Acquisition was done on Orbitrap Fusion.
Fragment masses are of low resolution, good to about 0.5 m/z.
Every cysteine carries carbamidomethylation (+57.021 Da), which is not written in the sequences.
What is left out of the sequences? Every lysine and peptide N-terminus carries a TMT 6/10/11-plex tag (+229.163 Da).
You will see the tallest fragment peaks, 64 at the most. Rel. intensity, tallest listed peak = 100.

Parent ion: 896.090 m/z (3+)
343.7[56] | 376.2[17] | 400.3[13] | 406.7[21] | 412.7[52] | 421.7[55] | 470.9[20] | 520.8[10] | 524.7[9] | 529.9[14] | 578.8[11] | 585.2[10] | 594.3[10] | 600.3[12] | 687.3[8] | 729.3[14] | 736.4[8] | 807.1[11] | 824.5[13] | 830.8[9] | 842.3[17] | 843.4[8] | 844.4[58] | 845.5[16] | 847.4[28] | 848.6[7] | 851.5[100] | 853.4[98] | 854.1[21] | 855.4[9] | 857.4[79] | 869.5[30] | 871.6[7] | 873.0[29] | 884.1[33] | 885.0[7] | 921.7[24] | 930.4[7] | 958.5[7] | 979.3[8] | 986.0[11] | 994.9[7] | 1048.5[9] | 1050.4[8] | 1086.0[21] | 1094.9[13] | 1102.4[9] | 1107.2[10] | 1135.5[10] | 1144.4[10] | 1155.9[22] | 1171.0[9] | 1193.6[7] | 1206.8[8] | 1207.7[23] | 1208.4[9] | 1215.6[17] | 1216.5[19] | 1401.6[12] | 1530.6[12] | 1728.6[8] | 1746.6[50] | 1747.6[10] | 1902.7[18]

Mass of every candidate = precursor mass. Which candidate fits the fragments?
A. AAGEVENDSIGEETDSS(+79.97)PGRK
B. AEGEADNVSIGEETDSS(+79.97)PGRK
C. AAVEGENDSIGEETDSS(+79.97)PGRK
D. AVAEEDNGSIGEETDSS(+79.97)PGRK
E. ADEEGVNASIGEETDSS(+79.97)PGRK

Best fit: D

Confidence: 0.85
Lower-ranked matches: AVAEEDNGSIGEETDS(+79.97)SPGRK | 0.10
Peak identities (first sequence):
376.2 → y1
343.7 → y4²⁺
853.4 → y5
470.9 → y6²⁺
578.8 → y8²⁺
736.4 → y11²⁺
921.7 → y15²⁺
979.3 → y16²⁺
1193.6 → y20²⁺
400.3 → b2
600.3 → b4
729.3 → b5
844.4 → b6
958.5 → b7
1102.4 → b9
1215.6 → b10
1401.6 → b12
1530.6 → b13
1746.6 → b15
1155.9 → b20²⁺
842.3 → y6-H3PO4
421.7 → y6-H3PO4²⁺
529.9 → y8-H3PO4²⁺
594.3 → y9-H3PO4²⁺
687.3 → y11-H3PO4²⁺
873.0 → y15-H3PO4²⁺
994.9 → y17-H3PO4²⁺
1094.9 → y19-H3PO4²⁺
1902.7 → b17-H3PO4
1107.2 → b20-H3PO4²⁺
1144.4 → y19²⁺ or y20-H3PO4²⁺
843.4 → y6-H3PO4 iso1
845.5 → b6 iso1
1747.6 → b15 iso1